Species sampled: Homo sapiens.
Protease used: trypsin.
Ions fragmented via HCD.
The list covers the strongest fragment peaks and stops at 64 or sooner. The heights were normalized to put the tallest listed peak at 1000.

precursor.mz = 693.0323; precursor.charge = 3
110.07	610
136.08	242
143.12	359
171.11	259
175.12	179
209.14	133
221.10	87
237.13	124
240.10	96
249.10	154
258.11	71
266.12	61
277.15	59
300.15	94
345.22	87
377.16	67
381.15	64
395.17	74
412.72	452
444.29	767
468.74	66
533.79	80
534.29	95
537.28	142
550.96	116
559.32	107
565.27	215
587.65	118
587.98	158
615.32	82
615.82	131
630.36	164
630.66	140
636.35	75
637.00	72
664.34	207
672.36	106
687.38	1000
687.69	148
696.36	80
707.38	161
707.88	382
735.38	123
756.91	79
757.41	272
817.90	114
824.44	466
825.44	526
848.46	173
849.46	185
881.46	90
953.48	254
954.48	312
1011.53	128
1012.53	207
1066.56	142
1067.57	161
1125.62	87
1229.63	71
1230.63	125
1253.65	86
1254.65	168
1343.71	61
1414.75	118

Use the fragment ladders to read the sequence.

The precursor ion at m/z 693.0323 carries charge 3+, so its neutral mass is 2076.075 Da.

y ions: C-terminus first, starting mass water plus a proton (19.018):
y1 175.12: +156.10 = R
y3 345.22: +170.10 = a gap, perhaps A + V, or G + L/I
y4 444.29: +99.07 = V
y5 559.32: +115.03 = D
y6 630.36: +71.04 = A
y7 687.38: +57.02 = G
y8 824.44: +137.06 = H
y9 953.48: +129.04 = E
y10 1066.56: +113.08 = L/I
y11 1229.63: +163.07 = Y
The gap from the last y ion to the whole peptide (MH+) is 847.45, which corresponds to unidentified residues

b series, read from the N-terminus, beginning at a proton (1.007):
b2 171.11: +170.10 = a gap, perhaps A + V, or G + L/I
b3 300.15: +129.04 = E
b5 565.27: +265.12 = a gap, perhaps H + Q
b6 664.34: +99.07 = V
b7 735.38: +71.04 = A
b8 848.46: +113.08 = L/I
b9 1011.53: +163.07 = Y
b11 1253.65: +242.12 = a gap, perhaps E + L/I, or K + N, or N + Q

What the steps support is <gap 170.10>E<gap 265.12>VALYLEHGADV<gap 170.10>R; they leave the rest open. L is written for L/I.

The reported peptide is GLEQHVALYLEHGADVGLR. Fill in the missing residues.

The gap of 170.10 is GL, calculated 170.106.
The gap of 265.12 is QH, calculated 265.117.
The gap of 170.10 is GL, calculated 170.106.
Calculated mass 2076.075 Da; observed 2076.075 Da.

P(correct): 99%
Annotation: immonium H 110.07, immonium Y 136.08, a_2 143.12, b_2 171.11, y_1 175.12, HV-CO internal 209.14, HV internal 237.13, EQ-H2O internal 240.10, EQ internal 258.11, QH internal 266.12, LY internal 277.15, b_3 300.15, y_3 345.22, EQH-H2O internal 377.16, HGAD internal 381.15, EQH internal 395.17, y_8++ 412.72, y_4 444.29, y_10++ 533.79, y_10++ isotope 534.29, a_5 537.28, y_5 559.32, b_5 565.27, y_11++ 615.32, y_6 630.36, a_6 636.35, b_6 664.34, y_7 687.38, y_13++ 707.38, b_7 735.38, y_14++ 756.91, y_8 824.44, y_15++ 825.44, b_8 848.46, b_8 isotope 849.46, y_9 953.48, b_9 1011.53, y_10 1066.56, y_10 isotope 1067.57, y_11 1229.63, b_11 1253.65